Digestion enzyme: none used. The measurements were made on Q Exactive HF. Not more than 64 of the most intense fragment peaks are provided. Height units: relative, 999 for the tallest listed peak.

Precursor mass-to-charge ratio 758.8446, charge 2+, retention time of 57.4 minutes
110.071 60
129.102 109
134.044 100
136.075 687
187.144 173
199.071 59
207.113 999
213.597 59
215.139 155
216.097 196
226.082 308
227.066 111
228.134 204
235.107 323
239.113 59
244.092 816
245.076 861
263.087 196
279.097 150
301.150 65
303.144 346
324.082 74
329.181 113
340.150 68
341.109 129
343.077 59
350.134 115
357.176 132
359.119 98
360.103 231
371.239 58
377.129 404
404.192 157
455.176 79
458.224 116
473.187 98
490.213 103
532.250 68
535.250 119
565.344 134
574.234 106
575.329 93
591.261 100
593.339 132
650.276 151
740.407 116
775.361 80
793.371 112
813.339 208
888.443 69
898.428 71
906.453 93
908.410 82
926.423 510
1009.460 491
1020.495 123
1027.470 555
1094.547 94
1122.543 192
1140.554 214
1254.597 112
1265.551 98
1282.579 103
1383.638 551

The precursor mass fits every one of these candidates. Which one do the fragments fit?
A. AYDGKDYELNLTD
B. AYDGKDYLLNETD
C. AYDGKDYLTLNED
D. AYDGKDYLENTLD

C, that is, AYDGKDYLTLNED. Matching the b and y ions to the spectrum gives 8 for A, 10 for B, 16 for C and 10 for D.

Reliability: very strong, 99%
Ion assignments:
ion	m/z
y1 +D	134.044
y2 +E	263.087
y3 +N	377.129
y4 +L	490.213
y5 +T	591.261
y11	1282.579
b2 +AY	235.107
b3 +D	350.134
b5 +GK	535.250
b6 +D	650.276
b7 +Y	813.339
b8 +L	926.423
b9 +T	1027.470
b10 +L	1140.554
b11 +N	1254.597
b12 +E	1383.638
y2-H2O	245.076
y3-H2O	359.119
y3-NH3	360.103
y4-NH3	473.187
y5-NH3	574.234
y11-NH3	1265.551
b8-H2O	908.410
b9-H2O	1009.460
b10-H2O	1122.543
a2	207.113
a8	898.428
int LT-CO	187.144
int LT	215.139
int NE-CO	216.097
int NE-H2O	226.082
int LN	228.134
int NE	244.092
int YD	279.097
int DGK	301.150
int TLN	329.181
int LNE	357.176
int TLNE	458.224
imm(Y)	136.075